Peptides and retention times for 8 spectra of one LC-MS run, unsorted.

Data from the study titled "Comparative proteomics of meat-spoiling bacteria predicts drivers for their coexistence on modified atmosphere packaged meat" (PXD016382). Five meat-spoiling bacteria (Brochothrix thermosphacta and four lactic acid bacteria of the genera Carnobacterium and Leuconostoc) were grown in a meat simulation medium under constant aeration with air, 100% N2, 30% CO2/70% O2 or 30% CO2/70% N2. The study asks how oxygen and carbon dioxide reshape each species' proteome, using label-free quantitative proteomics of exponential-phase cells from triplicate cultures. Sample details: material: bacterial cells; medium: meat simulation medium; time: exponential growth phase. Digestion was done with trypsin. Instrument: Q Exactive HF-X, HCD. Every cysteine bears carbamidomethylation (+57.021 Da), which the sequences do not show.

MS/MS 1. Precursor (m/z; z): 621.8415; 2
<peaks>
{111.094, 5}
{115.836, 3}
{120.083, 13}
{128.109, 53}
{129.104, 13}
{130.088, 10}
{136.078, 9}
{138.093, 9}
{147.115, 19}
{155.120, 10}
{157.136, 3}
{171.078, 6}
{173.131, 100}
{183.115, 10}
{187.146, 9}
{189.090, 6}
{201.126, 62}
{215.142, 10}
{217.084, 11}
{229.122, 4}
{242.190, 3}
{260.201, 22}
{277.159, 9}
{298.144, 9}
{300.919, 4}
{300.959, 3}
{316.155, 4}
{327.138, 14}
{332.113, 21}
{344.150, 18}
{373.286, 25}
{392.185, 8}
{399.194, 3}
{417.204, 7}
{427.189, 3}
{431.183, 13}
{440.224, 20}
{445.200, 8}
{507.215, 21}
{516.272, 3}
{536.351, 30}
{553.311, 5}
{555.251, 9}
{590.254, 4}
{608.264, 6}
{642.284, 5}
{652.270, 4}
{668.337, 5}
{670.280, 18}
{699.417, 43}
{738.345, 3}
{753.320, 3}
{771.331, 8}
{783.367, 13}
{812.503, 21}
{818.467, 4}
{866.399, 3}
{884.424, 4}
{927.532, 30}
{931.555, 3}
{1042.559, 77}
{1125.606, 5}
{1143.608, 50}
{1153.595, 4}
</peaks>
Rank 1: VTDDIYYLLK
Assignment confidence: 0.99
What each peak is: y1-H2O = 129.104 | y1-NH3 = 130.088 | imm Y = 136.078 | y1 = 147.115 | a2 = 173.131 | b2-H2O = 183.115 | int(TD-CO) = 189.090 | b2 = 201.126 | int(TD) = 217.084 | int(DI) = 229.122 | y2-H2O = 242.190 | y2 = 260.201 | int(IY) = 277.159 | b3-H2O = 298.144 | b3 = 316.155 | int(YY) = 327.138 | int(TDD) = 332.113 | int(DDI) = 344.150 | y3 = 373.286 | int(DIY) = 392.185 | b4 = 431.183 | int(IYY) = 440.224 | int(TDDI) = 445.200 | int(DDIY) = 507.215 | y4 = 536.351 | int(IYYL) = 553.311 | int(DIYY) = 555.251 | y5 = 699.417 | y6 = 812.503 | y7 = 927.532 | y8 = 1042.559 | y9-H2O = 1125.606 | y9 = 1143.608
Retention time: 55.3 min

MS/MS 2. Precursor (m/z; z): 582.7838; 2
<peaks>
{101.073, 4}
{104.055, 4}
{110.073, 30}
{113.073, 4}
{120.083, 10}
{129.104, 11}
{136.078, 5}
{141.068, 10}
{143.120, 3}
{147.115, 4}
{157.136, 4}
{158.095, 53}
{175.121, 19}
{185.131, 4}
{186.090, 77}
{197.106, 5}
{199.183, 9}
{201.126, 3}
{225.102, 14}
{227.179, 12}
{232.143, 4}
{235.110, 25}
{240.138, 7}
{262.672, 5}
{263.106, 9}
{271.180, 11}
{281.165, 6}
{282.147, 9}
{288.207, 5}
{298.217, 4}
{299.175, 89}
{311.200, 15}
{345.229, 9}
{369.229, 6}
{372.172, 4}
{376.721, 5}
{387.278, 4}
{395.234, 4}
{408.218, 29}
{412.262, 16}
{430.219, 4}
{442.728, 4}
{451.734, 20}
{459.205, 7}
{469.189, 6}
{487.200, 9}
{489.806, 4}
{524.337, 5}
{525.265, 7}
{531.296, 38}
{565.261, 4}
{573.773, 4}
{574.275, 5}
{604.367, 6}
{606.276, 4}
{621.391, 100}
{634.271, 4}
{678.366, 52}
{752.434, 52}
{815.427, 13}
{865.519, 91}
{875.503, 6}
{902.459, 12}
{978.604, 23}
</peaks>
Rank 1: DFSHFGELGR
Assignment confidence: 0.99
What each peak is: imm H = 110.073 | imm F = 120.083 | y1-NH3 = 158.095 | y1 = 175.121 | y2 = 232.143 | a2 = 235.110 | b2 = 263.106 | y3 = 345.229 | int(FSH) = 372.172 | y7^2 = 408.218 | y8-H2O^2 = 442.728 | y8^2 = 451.734 | a4 = 459.205 | b4-H2O = 469.189 | b4 = 487.200 | y9^2 = 525.265 | y5 = 531.296 | precursor-H2O^2 = 573.773 | precursor-NH3^2 = 574.275 | a5 = 606.276 | b5 = 634.271 | y6 = 678.366 | y7 = 815.427 | y8 = 902.459
Retention time: 43.1 min

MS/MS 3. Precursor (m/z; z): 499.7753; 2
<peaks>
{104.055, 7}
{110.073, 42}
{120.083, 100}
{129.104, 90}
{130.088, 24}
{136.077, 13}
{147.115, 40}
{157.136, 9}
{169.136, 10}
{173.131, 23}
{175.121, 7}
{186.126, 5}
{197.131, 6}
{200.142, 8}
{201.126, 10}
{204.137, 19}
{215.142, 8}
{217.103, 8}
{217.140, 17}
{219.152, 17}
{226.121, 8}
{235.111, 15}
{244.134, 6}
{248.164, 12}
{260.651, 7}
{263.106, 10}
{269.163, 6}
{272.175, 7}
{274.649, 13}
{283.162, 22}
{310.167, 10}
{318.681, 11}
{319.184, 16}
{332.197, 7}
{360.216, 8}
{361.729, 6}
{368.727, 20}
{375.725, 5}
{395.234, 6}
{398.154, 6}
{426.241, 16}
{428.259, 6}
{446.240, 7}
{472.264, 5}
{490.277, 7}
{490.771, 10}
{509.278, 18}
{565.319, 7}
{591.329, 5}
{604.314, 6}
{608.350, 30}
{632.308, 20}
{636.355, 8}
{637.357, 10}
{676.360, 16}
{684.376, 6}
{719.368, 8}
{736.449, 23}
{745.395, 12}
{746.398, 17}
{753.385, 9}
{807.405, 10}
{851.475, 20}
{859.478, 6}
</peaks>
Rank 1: FDKVNFTK
Assignment confidence: 0.99
What each peak is: imm F = 120.083 | y1-H2O = 129.104 | y1-NH3 = 130.088 | y1 = 147.115 | a2 = 235.111 | y2 = 248.164 | b2 = 263.106 | y6-NH3^2 = 360.216 | y6^2 = 368.727 | y3 = 395.234 | y7^2 = 426.241 | b4-H2O = 472.264 | b4 = 490.277 | precursor-H2O^2 = 490.771 | y4 = 509.278 | y5-NH3 = 591.329 | b5 = 604.314 | y5 = 608.350 | y6 = 736.449 | y7 = 851.475
Probable second peptide in the scan: KGEIHALLGENGAGK, 3+, precursor 498.61. Ions: b2 = 186.126 | y2 = 204.137 | y4 = 332.197 | b4 = 428.259 | y5 = 446.240 | b5 = 565.319 | y7 = 632.308 | b6 = 636.355 | y8 = 745.395
Retention time: 33.4 min

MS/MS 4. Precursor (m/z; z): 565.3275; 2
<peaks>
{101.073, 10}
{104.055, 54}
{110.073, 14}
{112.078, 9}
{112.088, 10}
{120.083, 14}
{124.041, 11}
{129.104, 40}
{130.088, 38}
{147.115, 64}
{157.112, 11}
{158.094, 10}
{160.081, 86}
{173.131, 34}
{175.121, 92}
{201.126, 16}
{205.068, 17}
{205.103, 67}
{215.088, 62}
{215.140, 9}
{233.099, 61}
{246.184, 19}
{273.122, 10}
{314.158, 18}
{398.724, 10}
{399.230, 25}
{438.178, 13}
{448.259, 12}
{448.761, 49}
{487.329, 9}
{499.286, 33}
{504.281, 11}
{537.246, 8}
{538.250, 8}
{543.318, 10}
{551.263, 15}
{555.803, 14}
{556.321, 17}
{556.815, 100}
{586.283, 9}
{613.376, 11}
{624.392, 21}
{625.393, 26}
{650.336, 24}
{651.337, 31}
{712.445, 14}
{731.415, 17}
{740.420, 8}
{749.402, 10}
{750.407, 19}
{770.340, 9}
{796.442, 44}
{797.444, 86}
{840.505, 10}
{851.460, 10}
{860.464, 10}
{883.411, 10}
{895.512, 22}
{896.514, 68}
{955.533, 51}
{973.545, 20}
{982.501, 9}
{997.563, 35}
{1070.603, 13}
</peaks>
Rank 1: RLELTVQDR
Assignment confidence: 0.99
What each peak is: imm Q = 101.073 | imm R-NH3 = 112.088 | y1-H2O = 157.112 | y1-NH3 = 158.094 | y1 = 175.121 | y2-NH3 = 273.122 | precursor-H2O^2 = 556.321 | precursor-NH3^2 = 556.815 | b5 = 613.376 | b6 = 712.445 | y6 = 731.415 | b7 = 840.505 | y7 = 860.464 | b8 = 955.533 | y8 = 973.545
Retention time: 34.9 min

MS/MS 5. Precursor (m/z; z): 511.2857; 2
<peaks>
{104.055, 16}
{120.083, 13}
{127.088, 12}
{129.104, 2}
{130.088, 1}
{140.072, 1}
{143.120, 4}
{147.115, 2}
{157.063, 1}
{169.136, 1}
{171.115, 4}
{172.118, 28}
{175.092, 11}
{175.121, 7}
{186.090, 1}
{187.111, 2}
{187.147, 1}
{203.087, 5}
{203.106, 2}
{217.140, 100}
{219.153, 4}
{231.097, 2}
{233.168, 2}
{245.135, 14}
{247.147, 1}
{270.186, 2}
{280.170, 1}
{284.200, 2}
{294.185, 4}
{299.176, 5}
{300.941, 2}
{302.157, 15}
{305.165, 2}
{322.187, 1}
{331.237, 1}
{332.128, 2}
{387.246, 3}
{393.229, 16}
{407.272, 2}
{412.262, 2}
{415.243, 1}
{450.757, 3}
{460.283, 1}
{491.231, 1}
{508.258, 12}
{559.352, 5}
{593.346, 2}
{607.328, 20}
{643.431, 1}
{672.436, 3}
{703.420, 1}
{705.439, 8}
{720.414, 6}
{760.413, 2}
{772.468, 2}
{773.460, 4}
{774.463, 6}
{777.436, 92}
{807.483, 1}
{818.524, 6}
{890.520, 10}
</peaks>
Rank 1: MIGLVDAFR
Assignment confidence: 0.99
What each peak is: imm M = 104.055 | imm F = 120.083 | int(IG-CO) = 143.120 | int(IG) = 171.115 | y1 = 175.121 | a2 = 217.140 | b2 = 245.135 | int(GLV) = 270.186 | int(IGL) = 284.200 | b3 = 302.157 | y2-NH3 = 305.165 | a4 = 387.246 | y3 = 393.229 | b4 = 415.243 | y4-NH3 = 491.231 | y4 = 508.258 | y5 = 607.328 | y6 = 720.414 | y7-NH3 = 760.413 | y7 = 777.436 | y8 = 890.520
Retention time: 55.3 min

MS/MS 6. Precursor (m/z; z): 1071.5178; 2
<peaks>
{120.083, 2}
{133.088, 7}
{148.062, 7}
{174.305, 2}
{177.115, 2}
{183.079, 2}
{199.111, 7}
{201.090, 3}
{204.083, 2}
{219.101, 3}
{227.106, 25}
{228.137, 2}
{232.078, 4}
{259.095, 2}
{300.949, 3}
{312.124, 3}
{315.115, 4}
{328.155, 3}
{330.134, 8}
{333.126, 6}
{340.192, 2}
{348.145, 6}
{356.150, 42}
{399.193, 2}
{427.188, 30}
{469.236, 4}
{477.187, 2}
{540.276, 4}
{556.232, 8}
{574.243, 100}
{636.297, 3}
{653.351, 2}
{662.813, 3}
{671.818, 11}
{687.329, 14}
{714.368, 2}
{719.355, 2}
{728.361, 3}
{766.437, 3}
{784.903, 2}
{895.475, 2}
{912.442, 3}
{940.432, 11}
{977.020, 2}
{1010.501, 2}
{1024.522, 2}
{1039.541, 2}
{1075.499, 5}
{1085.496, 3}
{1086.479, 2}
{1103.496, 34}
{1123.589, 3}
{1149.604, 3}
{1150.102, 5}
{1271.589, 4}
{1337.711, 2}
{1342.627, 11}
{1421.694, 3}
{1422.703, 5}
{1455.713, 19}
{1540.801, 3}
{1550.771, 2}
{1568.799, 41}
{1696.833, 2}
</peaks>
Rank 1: CATIVEEHYPAALLPEEAE
Assignment confidence: 0.99
What each peak is: y1 = 148.062 | int(PE-CO) = 199.111 | y2-H2O = 201.090 | a2 = 204.083 | y2 = 219.101 | int(PE) = 227.106 | b2 = 232.078 | int(EE) = 259.095 | b3-H2O = 315.115 | y3-H2O = 330.134 | b3 = 333.126 | int(LPE) = 340.192 | y3 = 348.145 | int(PEE) = 356.150 | int(PEEA) = 427.188 | int(LPEE) = 469.236 | y4 = 477.187 | y5-H2O = 556.232 | y5 = 574.243 | b11^2 = 636.297 | b12-H2O^2 = 662.813 | b12^2 = 671.818 | y6 = 687.329 | b13-H2O^2 = 719.355 | b13^2 = 728.361 | b14^2 = 784.903 | a8 = 912.442 | b8 = 940.432 | y10 = 1039.541 | a9 = 1075.499 | b9-H2O = 1085.496 | b9 = 1103.496 | b11 = 1271.589 | b12 = 1342.627 | b13 = 1455.713 | a14 = 1540.801 | b14 = 1568.799 | y15 = 1696.833
Retention time: 53.4 min

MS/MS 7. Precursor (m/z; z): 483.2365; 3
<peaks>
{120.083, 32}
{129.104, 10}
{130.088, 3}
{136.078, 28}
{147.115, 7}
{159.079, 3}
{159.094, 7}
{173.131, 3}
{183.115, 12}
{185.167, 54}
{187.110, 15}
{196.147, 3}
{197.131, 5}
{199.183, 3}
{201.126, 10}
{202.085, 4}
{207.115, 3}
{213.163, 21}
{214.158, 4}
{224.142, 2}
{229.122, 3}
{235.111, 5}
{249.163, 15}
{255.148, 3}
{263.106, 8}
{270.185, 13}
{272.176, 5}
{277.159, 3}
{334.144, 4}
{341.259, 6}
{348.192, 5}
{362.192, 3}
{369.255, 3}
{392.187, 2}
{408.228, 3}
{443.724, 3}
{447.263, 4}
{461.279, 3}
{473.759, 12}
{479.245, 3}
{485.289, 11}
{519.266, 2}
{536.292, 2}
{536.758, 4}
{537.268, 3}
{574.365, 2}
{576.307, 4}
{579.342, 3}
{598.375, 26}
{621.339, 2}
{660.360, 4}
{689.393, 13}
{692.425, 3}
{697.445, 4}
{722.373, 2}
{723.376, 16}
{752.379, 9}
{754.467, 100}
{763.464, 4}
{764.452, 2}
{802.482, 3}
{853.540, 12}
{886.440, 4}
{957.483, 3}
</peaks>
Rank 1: EVFDAYFEGKDK
Assignment confidence: 0.99
What each peak is: imm F = 120.083 | y1-H2O = 129.104 | y1-NH3 = 130.088 | imm Y = 136.078 | y1 = 147.115 | y3-NH3^2 = 187.110 | a2 = 201.126 | b2 = 229.122 | int(FDA) = 334.144 | a3 = 348.192 | y6^2 = 362.192 | y7^2 = 443.724 | y4 = 447.263 | y8^2 = 479.245 | y9^2 = 536.758 | y5 = 576.307 | y6 = 723.376 | y7 = 886.440 | y8 = 957.483
Probable second peptide in the scan: IVGVINVPR, 2+, precursor 483.82. Ions: b2 = 213.163 | b3 = 270.185 | y2 = 272.176 | b4 = 369.255 | y4 = 485.289 | y5 = 598.375 | y6 = 697.445 | y7 = 754.467 | y8 = 853.540
Retention time: 43.2 min

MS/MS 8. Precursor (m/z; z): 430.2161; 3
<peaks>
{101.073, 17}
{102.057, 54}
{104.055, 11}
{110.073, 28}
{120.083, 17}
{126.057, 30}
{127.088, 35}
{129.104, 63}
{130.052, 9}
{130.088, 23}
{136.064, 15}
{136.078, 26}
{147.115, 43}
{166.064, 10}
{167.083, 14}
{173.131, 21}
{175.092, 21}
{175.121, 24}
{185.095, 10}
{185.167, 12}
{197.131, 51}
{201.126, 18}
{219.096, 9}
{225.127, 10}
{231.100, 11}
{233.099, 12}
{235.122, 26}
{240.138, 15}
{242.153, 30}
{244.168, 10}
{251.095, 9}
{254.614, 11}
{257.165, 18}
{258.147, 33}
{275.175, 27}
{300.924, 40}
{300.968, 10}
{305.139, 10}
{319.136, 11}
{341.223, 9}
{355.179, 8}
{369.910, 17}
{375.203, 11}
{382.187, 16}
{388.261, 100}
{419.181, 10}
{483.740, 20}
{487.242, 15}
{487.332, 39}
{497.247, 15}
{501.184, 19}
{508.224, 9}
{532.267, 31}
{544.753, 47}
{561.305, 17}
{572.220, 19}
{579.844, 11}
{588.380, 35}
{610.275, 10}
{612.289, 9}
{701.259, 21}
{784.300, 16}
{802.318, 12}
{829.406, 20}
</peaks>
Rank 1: M[Oxidation]THDAETVLQK
Assignment confidence: 0.99
What each peak is: imm Q = 101.073 | imm E = 102.057 | imm M = 104.055 | imm H = 110.073 | y1-H2O = 129.104 | y1-NH3 = 130.088 | y1 = 147.115 | b2-CH4SO = 185.095 | y4^2 = 244.168 | b4^2 = 251.095 | y2-H2O = 257.165 | y2-NH3 = 258.147 | y2 = 275.175 | int(VLQ) = 341.223 | y3 = 388.261 | y4 = 487.332 | b4 = 501.184 | b5-CH4SO = 508.224 | b5 = 572.220 | y5 = 588.380 | b6 = 701.259 | b7-H2O = 784.300 | b7 = 802.318
Retention time: 28.6 min